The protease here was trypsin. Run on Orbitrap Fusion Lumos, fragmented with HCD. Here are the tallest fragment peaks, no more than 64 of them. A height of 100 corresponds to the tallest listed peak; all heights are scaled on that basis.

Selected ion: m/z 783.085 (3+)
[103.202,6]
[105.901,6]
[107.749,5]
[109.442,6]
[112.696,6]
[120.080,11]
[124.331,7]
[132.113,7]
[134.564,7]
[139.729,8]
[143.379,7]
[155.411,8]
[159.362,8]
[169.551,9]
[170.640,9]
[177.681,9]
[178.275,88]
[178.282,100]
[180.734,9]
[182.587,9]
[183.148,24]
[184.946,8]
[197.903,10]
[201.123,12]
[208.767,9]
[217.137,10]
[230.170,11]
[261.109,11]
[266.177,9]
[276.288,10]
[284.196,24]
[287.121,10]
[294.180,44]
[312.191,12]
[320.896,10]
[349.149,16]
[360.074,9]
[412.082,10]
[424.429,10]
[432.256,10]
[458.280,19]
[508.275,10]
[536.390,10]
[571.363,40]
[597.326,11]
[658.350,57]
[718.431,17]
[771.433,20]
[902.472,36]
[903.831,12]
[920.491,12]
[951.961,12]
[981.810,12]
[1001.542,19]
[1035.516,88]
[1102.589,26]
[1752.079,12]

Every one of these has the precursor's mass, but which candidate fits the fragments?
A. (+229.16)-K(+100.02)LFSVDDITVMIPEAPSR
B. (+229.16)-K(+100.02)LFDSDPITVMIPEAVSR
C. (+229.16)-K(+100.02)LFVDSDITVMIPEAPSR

Answer: B ((+229.16)-K(+100.02)LFDSDPITVMIPEAVSR). A count of matched b and y ions gives 3 for A, 11 for B and 3 for C.

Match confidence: strong
Peaks accounted for: 432.26 y4, 658.35 y6, 771.43 y7, 902.47 y8, 1001.54 y9, 1102.59 y10, 458.28 b1, 571.36 b2, 718.43 b3, 920.49 b5, 1035.52 b6, 294.18 internal-PIT-H2O, 312.19 internal-PIT, 120.08 imm F, 230.17 whole tag